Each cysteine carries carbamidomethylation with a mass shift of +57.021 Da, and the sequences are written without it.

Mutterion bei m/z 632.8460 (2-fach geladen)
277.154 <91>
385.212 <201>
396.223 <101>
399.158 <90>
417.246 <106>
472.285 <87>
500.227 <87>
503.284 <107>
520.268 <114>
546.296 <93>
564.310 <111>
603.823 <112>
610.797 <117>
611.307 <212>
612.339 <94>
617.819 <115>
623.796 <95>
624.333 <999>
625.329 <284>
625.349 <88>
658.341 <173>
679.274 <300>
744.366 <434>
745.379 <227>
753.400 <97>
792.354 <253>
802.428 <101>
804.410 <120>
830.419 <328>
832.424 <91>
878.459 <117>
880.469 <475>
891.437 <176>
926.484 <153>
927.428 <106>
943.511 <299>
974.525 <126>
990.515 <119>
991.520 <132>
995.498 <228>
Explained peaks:
  880.469 y_7
  995.498 y_8 +D
  385.212 b_3 +RLD
  658.341 b_5 +CL
  830.419 b_7 +TA
  943.511 b_8 +I
  926.484 b_8-NH3
  802.428 a_7
  624.333 precursor-NH3 2+
Possible sequences: {"RLDCLTAIFR": "98%"}
Chemical formula: C55H93N17O15S | Calculated monoisotopic mass: 1263.6758 Da | Matched intensity: 40% | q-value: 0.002 | Precursor neutral mass: 1263.677 Da

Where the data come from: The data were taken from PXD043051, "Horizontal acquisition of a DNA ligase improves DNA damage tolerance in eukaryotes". Taxon: Adineta vaga. Experimental condition: material: whole animal soluble protein extract. The protein sample was treated with trypsin for digestion. Source instrument: timsTOF Pro.